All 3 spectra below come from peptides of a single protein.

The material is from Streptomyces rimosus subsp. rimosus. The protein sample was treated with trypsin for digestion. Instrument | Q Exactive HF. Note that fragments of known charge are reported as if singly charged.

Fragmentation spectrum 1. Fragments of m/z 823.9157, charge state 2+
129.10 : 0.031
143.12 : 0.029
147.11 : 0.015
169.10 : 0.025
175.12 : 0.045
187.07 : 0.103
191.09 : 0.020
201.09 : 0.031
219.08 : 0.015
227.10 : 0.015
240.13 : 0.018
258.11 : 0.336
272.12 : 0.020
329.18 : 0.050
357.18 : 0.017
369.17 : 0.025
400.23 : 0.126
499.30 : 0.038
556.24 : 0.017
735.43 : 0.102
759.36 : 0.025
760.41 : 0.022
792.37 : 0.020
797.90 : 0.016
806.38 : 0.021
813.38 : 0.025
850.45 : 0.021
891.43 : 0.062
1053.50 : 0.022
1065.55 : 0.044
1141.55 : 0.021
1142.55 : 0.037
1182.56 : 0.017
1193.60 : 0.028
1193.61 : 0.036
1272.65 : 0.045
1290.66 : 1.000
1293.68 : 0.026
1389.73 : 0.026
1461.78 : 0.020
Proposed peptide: GEAVPGAGSADHVVPQR
Estimated probability: 99%
Fragment ions: y1 at 175.12 | b2 at 187.07 | int(EA) at 201.09 | b3 at 258.11 | a4 at 329.18 | b4 at 357.18 | y3 at 400.23 | y4 at 499.30 | y6 at 735.43 | y7 at 850.45 | y10 at 1065.55 | y12 at 1193.61 | y13-H2O at 1272.65 | y13 at 1290.66 | y14 at 1389.73

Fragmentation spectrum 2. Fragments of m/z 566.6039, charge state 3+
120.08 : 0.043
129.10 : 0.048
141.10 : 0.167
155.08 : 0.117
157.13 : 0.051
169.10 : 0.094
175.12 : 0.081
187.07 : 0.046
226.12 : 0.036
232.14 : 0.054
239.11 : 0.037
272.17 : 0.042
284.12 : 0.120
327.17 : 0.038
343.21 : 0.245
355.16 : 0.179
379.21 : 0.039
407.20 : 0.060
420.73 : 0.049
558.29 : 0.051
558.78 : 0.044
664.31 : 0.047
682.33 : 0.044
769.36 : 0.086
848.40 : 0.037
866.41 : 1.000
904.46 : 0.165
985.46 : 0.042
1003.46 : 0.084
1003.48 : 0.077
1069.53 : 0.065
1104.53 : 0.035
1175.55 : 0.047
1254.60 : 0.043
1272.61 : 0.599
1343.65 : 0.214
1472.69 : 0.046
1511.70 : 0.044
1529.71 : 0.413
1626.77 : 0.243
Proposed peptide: APGEAPATHPSSHDAPR
Estimated probability: 99%
Fragment ions: a2 at 141.10 | int(PG) at 155.08 | b2 at 169.10 | y1 at 175.12 | int(GE) at 187.07 | b3 at 226.12 | int(TH) at 239.11 | y2 at 272.17 | int(PGE) at 284.12 | a4 at 327.17 | y3 at 343.21 | b4 at 355.16 | int(PATH) at 407.20 | y6 at 682.33 | y7 at 769.36 | y8-H2O at 848.40 | y8 at 866.41 | y9-H2O at 985.46 | y9 at 1003.48 | y10 at 1104.53 | y11 at 1175.55 | y12-H2O at 1254.60 | y12 at 1272.61 | y13 at 1343.65 | y14 at 1472.69 | y15-H2O at 1511.70 | y15 at 1529.71 | y16 at 1626.77

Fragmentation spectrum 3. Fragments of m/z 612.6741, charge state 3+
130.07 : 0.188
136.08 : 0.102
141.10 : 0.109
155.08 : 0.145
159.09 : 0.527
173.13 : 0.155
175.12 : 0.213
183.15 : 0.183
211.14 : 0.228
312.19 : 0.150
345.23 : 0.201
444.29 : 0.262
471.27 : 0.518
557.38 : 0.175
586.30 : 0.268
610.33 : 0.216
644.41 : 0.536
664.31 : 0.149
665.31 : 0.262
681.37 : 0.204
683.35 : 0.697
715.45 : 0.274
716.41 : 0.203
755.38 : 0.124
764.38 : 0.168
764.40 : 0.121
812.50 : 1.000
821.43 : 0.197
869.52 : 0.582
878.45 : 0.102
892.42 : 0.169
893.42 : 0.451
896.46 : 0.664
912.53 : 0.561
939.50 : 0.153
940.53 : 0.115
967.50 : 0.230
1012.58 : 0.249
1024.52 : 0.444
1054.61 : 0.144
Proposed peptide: RPGAVEATGGAGPASLVGLR
Estimated probability: 99%
Fragment ions: int(PG) at 155.08 | y1 at 175.12 | y3 at 345.23 | y4 at 444.29 | y5 at 557.38 | b6 at 610.33 | y6 at 644.41 | b7 at 681.37 | y7 at 715.45 | b8-H2O at 764.40 | y8 at 812.50 | b9-H2O at 821.43 | y9 at 869.52 | b10-H2O at 878.45 | b10 at 896.46 | a11 at 939.50 | b11 at 967.50 | b12 at 1024.52 | y12 at 1054.61

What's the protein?
NADH-quinone oxidoreductase subunit E (nuoE, A0ABY3Z3H9).

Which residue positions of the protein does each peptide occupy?
RPGAVEATGGAGPASLVGLR (202-221), GEAVPGAGSADHVVPQR (225-241), APGEAPATHPSSHDAPR (256-272).

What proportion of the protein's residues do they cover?
Out of 308 residues, 54; that is 18%.